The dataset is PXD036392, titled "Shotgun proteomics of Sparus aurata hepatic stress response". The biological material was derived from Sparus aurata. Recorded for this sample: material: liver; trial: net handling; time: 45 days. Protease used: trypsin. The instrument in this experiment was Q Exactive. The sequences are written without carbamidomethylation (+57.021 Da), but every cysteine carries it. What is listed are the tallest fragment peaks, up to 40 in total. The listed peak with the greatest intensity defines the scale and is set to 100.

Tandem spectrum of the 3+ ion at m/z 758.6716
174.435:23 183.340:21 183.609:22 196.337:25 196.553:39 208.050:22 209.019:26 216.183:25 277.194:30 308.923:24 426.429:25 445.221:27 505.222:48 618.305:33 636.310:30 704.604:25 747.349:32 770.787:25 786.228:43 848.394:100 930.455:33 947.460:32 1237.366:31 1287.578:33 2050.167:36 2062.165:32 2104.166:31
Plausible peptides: {"VHSPSGALEECCVTEIDQDK": "90%"}
Mods: only the fixed ones | Monoisotopic mass: 2272.9940 Da | Precursor error: -0.5 ppm | Explained intensity: 31% | Bond coverage: 6 of 19 | From protein: Filamin A (flna, A0A671TIY6) | Position in protein: 2321-2340 | Organism: Sparus aurata | Observed mass: 2272.993 Da
Peak identities: 505.22 [y4] | 618.31 [y5] | 747.35 [y6] | 848.39 [y7] | 947.46 [y8] | 636.31 [b7]